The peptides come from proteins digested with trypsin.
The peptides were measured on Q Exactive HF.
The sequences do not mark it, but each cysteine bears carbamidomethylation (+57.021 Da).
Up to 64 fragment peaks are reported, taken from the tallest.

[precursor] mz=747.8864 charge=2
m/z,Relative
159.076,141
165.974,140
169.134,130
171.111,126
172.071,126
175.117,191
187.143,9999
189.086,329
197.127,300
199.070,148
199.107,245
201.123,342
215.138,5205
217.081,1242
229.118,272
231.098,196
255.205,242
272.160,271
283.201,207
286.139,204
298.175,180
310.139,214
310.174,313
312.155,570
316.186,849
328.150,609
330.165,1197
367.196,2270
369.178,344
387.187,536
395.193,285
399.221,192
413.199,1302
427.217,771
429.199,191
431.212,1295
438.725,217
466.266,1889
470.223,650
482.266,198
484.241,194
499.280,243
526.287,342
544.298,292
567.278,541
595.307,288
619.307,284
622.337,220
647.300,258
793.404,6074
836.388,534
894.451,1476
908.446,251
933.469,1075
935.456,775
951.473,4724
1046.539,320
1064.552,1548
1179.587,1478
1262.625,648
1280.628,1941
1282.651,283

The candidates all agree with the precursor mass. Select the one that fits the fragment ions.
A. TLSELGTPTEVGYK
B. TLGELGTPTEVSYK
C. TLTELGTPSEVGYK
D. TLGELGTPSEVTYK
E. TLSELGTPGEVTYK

Option A. Count the b and y ions that match: 12 for A, 4 for B, 8 for C, 4 for D and 9 for E.

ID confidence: high
Fragment ions:
y2+: 310.174
y3+: 367.196
y4+: 466.266
y5+: 595.307
y7+: 793.404
y8+: 894.451
y9+: 951.473
y10+: 1064.552
y12+: 1280.628
b2+: 215.138
b4+: 431.212
b5+: 544.298
y8-H2O++: 438.725
y9-H2O+: 933.469
y10-H2O+: 1046.539
y12-H2O+: 1262.625
b2-H2O+: 197.127
b4-H2O+: 413.199
b5-H2O+: 526.287
a2+: 187.143
internal GT: 159.076
internal LG: 171.111
internal SE-CO: 189.086
internal SE-H2O: 199.070
internal TP: 199.107
internal LS: 201.123
internal SE: 217.081
internal EV: 229.118
internal TE: 231.098
internal LGT: 272.160
internal EVG: 286.139
internal PTE-H2O: 310.139
internal LSE-H2O: 312.155
internal PTE: 328.150
internal LSE: 330.165
internal SELG: 387.187
internal PTEV: 427.217
internal TPTE: 429.199
internal PTEVG: 484.241
internal PTEVGY: 647.300